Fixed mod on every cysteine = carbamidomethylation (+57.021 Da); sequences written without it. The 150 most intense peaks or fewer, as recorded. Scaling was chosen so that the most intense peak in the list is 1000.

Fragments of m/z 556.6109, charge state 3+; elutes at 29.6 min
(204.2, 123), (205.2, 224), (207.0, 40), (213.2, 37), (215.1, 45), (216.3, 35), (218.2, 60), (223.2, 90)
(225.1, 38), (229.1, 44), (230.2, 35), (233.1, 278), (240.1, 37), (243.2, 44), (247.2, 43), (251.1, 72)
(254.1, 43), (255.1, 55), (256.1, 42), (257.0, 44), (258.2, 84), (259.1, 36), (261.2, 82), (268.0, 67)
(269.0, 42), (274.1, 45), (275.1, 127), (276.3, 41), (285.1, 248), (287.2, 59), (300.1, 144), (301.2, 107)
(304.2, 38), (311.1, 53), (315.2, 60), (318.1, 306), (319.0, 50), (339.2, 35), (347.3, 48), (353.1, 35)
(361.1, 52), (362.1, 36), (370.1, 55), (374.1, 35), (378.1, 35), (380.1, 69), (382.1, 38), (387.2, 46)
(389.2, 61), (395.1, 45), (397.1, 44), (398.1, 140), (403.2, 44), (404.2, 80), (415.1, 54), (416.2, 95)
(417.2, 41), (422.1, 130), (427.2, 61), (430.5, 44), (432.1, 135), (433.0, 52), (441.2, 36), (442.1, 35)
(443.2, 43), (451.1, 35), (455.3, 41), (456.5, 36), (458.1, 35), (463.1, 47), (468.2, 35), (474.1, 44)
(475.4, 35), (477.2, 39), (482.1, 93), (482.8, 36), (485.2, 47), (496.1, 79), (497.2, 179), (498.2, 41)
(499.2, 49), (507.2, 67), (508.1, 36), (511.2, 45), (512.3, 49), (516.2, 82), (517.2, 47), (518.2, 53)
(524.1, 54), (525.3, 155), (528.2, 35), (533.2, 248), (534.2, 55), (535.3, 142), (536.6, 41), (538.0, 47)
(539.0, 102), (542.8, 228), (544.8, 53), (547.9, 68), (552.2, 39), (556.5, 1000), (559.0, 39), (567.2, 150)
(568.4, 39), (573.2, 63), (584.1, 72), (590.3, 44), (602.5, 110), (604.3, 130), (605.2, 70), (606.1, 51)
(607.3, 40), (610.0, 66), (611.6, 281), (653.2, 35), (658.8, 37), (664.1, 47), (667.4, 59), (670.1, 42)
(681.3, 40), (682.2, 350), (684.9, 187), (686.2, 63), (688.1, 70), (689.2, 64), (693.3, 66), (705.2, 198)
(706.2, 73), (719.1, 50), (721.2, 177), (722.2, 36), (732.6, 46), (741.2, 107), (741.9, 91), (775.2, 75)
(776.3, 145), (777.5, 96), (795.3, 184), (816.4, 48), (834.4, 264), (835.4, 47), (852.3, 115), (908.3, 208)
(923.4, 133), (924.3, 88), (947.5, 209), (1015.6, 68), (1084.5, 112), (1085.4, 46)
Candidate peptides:
1. DALFHHIETATNNGK [very high]
Mods: none; Molecular formula: C72H110N22O24; Monoisotopic mass: 1666.8063 Da; Precursor mass error: +2.7 ppm; Source protein: Nitric oxide synthase oxygenase (nos, O34453); Location: 91-105; Organism: Bacillus subtilis; Measured neutral mass: 1666.811 Da; Order not fixed by the main ion series: D1-A2, I7-E8, G14-K15
Peak identities:
ion	m/z
y3	318.1
y11 2+	611.6
b7 or y8	834.4
y5	533.2
y10 2+	542.8
y9	947.5
y7	705.2
y12 2+	684.9
b6	721.2
b3	300.1
y4	432.1
y6	604.3
y2	204.2
y10	1084.5
y13 2+	741.2
y7 isotope	706.2
b5	584.1
y5 isotope	534.2
y4 isotope	433.0
y10 isotope	1085.4
b6 isotope	722.2

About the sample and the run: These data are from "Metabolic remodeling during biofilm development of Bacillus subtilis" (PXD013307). Sample species: Bacillus subtilis subsp. subtilis NCIB 3610 = ATCC 6051 = DSM 10. The sample: strain: NCIB 3610; material: pellicle biofilm cells; time: 28 h. Digested with trypsin. Which fragmentation method? HCD. Fragment masses are of low resolution, good to about 0.5 m/z.